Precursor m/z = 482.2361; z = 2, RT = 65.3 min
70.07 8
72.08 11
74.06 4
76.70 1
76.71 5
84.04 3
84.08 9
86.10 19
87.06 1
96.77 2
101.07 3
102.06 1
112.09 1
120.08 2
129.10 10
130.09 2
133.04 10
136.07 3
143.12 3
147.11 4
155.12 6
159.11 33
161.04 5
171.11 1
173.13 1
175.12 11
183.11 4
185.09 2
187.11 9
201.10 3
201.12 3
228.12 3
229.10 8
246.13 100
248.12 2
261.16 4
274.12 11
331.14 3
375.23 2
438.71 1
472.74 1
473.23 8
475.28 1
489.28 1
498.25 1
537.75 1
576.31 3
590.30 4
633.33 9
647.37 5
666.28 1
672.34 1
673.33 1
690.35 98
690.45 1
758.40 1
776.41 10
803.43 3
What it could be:
1. C[Carbamidomethyl]IGGSNSIR (prob. 99%)
Modifications: carbamidomethylation on C1
Molecular formula: C37H66N14O14S
Theoretical neutral mass: 962.4604 Da
Error: -2.8 ppm
Bonds covered: 7 of 8
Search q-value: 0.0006
Precursor neutral mass: 962.458 Da
Peptide ends: one end was not made by the enzyme
Order taken from the database: S7-I8
What each peak is:
70.07 8 ?
72.08 11 ?
74.06 4 ?
76.70 1 ?
76.71 5 ?
84.04 3 ?
84.08 9 ?
86.10 19 Imm-L/I
87.06 1 Imm-N
96.77 2 ?
101.07 3 ?
102.06 1 ?
112.09 1 Imm-R-NH3
120.08 2 ?
129.10 10 ?
130.09 2 ?
133.04 10 a1+
136.07 3 ?
143.12 3 internal IG-CO
147.11 4 ?
155.12 6 ?
159.11 33 ?
161.04 5 ?
171.11 1 internal IG
173.13 1 internal SI-CO
175.12 11 y1+
183.11 4 internal SI-H2O
185.09 2 ?
187.11 9 ?
201.10 3 ?
201.12 3 internal SI
228.12 3 ?
229.10 8 ?
246.13 100 a2+
248.12 2 ?
261.16 4 ?
274.12 11 b2+
331.14 3 b3+
375.23 2 y3+
438.71 1 ?
472.74 1 ?
473.23 8 precursor-H2O++
475.28 1 ?
489.28 1 y4+
498.25 1 ?
537.75 1 ?
576.31 3 y5+
590.30 4 ?
633.33 9 y6+
647.37 5 ?
666.28 1 ?
672.34 1 y7-H2O+
673.33 1 y7-NH3+
690.35 98 y7+
690.45 1 ?
758.40 1 ?
776.41 10 ?
803.43 3 y8+

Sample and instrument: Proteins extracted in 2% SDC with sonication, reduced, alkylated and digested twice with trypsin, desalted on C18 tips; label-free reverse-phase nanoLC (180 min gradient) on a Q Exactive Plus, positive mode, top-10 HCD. The sample: organism: Synechococcus; treatment: cyanophage infection. Digestion enzyme: trypsin. The fragments were produced by HCD.